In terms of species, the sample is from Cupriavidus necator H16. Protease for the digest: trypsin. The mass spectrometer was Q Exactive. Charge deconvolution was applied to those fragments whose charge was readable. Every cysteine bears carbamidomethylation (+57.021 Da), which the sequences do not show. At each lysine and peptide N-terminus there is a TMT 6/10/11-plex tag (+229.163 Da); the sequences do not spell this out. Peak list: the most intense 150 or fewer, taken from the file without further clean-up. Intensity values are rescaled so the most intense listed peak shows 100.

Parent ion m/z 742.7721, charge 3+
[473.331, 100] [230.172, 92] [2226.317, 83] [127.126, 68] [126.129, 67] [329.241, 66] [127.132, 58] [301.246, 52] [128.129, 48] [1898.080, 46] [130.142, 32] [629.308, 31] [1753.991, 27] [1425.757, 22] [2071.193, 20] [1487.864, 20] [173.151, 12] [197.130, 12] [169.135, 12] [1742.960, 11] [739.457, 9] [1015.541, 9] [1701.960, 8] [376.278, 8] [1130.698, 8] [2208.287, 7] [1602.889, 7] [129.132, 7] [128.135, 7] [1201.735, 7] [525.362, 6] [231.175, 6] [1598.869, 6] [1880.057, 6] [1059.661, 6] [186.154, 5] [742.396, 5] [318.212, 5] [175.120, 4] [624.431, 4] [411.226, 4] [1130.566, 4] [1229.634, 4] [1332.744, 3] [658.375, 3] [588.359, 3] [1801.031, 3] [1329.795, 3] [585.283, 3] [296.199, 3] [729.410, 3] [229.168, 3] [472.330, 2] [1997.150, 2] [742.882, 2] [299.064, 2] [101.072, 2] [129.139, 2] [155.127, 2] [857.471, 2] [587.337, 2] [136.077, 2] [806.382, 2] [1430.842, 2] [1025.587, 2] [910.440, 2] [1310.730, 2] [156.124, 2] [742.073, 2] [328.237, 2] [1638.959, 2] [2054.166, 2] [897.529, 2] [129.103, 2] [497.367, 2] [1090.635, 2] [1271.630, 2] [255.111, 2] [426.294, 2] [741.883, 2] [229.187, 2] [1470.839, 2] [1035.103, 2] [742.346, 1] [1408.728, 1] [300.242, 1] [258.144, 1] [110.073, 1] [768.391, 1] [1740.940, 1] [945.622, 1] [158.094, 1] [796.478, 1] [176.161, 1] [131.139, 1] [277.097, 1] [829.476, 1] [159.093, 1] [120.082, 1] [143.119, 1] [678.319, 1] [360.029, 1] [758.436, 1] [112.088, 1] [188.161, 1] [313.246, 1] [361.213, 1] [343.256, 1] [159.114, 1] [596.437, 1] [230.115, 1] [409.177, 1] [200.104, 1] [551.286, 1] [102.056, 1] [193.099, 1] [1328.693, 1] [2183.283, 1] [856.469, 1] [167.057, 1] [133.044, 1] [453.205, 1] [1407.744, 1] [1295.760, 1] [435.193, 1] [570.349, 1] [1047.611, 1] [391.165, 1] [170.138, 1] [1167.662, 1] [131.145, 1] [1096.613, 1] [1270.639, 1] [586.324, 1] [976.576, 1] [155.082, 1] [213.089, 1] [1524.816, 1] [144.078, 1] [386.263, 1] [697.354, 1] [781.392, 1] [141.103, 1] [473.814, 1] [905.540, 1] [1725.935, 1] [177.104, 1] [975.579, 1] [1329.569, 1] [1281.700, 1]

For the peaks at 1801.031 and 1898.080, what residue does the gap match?
They sit 97.049 apart, and that matches proline (P) (residue mass 97.053).

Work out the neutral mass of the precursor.
It comes to 2225.294 Da, via (m/z − 1.00728) × 3.

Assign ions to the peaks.
| m/z | ion |
|---|---|
| 376.278 | y1 |
| 473.331 | y2 |
| 588.359 | y3 |
| 945.622 | y4 |
| 1059.661 | y5 |
| 1130.698 | y6 |
| 1201.735 | y7 |
| 1329.795 | y8 |
| 1430.842 | y9 |
| 1487.864 | y10 |
| 1602.889 | y11 |
| 1701.960 | y12 |
| 1801.031 | y13 |
| 1898.080 | y14 |
| 329.241 | b1 |
| 426.294 | b2 |
| 525.362 | b3 |
| 624.431 | b4 |
| 739.457 | b5 |
| 796.478 | b6 |
| 897.529 | b7 |
| 1025.587 | b8 |
| 1167.662 | b10 |
| 1281.700 | b11 |
| 1638.959 | b12 |
| 1753.991 | b13 |
| 570.349 | y3-H2O |
| 1470.839 | y10-NH3 |
| 1880.057 | y14-H2O |
| 301.246 | a1 |
| 497.367 | a3 |
| 596.437 | a4 |
| 2226.317 | prec |
| 169.135 | int. PV-CO |
| 197.130 | int. PV |
| 200.104 | int. QA |
| 213.089 | int. DP |
| 230.115 | int. TQ |
| 296.199 | int. PVV |
| 411.226 | int. PVVD |
| 587.337 | int. NKD |
| 658.375 | int. ANKD |
| 101.072 | Q immonium |
| 230.172 | intact tag |
| 126.129 | tag reporter |
| 127.126 | tag reporter |
| 127.132 | tag reporter |
| 128.129 | tag reporter |
| 128.135 | tag reporter |
| 129.132 | tag reporter |
| 129.139 | tag reporter |
| 130.142 | tag reporter |
| 131.139 | tag reporter |
| 131.145 | tag reporter |
| 170.138 | int. PV-CO isotope |
| 231.175 | intact tag isotope |

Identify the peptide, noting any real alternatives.
VPVVDGTQAANKDPK (confidence 99%)

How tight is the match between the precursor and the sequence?
The calculated m/z is 742.7735, so the error is -2.0 ppm.